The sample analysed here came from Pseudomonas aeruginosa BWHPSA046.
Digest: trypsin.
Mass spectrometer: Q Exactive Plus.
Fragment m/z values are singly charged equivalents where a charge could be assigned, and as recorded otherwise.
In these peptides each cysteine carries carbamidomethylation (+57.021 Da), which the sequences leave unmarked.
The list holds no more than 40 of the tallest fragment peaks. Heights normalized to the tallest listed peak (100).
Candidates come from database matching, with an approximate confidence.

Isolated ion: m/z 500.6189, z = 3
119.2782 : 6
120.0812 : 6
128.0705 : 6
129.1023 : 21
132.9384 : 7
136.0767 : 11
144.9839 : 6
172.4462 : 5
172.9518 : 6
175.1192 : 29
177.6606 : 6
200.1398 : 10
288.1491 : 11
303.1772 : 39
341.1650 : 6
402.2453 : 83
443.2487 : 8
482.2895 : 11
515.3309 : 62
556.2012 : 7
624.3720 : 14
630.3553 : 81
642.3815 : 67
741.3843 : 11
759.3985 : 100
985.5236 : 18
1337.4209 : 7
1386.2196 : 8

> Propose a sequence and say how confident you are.
1. AKLESLVEDLVQR | 98%

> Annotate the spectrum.
175.1192 = y1, 303.1772 = y2, 402.2453 = y3, 515.3309 = y4, 630.3553 = y5, 759.3985 = y6, 200.1398 = b2, 642.3815 = b6, 985.5236 = b9, 741.3843 = y6-H2O, 624.3720 = b6-H2O, 443.2487 = LESL internal

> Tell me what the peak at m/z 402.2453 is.
Peak at m/z 402.2453, assigned y3: the last 3 residues (VQR), charge 1+.

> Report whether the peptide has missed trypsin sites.
1, namely after K2.

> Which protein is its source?
Chaperone protein DnaK (dnaK, Q9HV43), residues 303 to 315.

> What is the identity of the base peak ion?
The ion y6 accounts for m/z 759.3985: the last 6 residues (EDLVQR), charge 1+.